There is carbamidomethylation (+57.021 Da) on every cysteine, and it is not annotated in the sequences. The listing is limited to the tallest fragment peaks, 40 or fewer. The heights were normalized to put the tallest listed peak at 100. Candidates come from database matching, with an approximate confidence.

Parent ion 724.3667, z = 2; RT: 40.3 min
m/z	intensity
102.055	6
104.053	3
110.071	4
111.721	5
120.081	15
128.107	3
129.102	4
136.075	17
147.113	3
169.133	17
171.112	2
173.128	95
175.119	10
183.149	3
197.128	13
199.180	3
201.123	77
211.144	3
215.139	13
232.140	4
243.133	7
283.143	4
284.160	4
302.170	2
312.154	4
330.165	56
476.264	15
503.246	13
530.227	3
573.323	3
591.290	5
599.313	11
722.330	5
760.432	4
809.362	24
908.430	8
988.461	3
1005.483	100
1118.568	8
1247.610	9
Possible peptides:
- SIELPVSMDMLGR (confidence 99%)
Formula: C61H106N16O20S2
Share of listed intensity explained: 87%
Bonds covered: 10 of 12
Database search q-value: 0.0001
Source protein: V-type ATP synthase beta chain (atpB, A3DHP1)
Protein positions: 76-88
Protein's organism: Acetivibrio thermocellus
Matched peaks:
102.055 → imm E
104.053 → imm M
169.133 → internal PV-CO
171.112 → internal LG
173.128 → a2
175.119 → y1
183.149 → internal LP-CO
197.128 → internal PV
201.123 → b2
211.144 → internal LP
215.139 → internal IE-CO
232.140 → y2
243.133 → internal IE
284.160 → internal PVS
302.170 → a3
312.154 → b3-H2O
330.165 → b3
476.264 → y4
503.246 → y9++
530.227 → internal PVSMD
591.290 → y5
722.330 → y6
809.362 → y7
908.430 → y8
988.461 → y9-NH3
1005.483 → y9
1118.568 → y10
1247.610 → y11

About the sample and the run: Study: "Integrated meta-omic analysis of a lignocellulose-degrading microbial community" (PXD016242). Experimental condition: organism: SEM1b microbial consortium (Ruminiclostridium thermocellum, Coprothermobacter proteolyticus, Methanothermobacter thermautotrophicus and others); material: cells from culture; medium: spruce cellulose medium; time: 18 h. The enzyme used for digestion was trypsin. Setup: Q Exactive, HCD.